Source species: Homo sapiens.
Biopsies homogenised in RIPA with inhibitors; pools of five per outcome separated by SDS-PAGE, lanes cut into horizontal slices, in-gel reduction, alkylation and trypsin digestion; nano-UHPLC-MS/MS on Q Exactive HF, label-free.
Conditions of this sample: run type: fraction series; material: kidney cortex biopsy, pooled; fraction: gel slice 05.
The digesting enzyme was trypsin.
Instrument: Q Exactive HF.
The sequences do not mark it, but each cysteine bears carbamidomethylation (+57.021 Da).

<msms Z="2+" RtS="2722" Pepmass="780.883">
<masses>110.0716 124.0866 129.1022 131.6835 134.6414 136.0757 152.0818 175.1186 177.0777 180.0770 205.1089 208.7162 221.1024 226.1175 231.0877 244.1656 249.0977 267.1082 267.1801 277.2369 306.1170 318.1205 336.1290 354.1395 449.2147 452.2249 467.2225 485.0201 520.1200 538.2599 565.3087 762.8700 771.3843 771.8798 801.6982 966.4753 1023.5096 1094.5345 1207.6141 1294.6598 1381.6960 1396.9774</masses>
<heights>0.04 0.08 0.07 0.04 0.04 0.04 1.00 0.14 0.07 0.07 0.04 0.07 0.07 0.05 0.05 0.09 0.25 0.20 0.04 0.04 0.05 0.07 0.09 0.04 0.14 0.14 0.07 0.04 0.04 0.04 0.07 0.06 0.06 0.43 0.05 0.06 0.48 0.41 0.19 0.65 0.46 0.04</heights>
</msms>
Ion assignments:
110.0716	imm(H)
136.0757	imm(Y)
152.0818	a1
175.1186	y1
180.0770	b1
249.0977	b2-H2O
267.1082	b2
336.1290	b3-H2O
354.1395	b3
449.2147	b4-H2O
452.2249	y3
467.2225	b4
538.2599	b5
565.3087	y4
771.8798	precursor-H2O++
966.4753	y7
1023.5096	y8
1094.5345	y9
1207.6141	y10
1294.6598	y11
1381.6960	y12
Best candidate: (ac)-HSSLAGCQIINYR
Confidence in the match: highly likely, 85%
Modifications: acetylation on the N-terminus | Elemental formula: C66H105N21O21S | Calculated monoisotopic mass: 1559.7515 Da | Intensity explained: 81% | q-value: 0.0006 | From protein: Clathrin heavy chain 1 (CLTC, Q00610) | Taxon: Homo sapiens | Precursor neutral mass: 1559.751 Da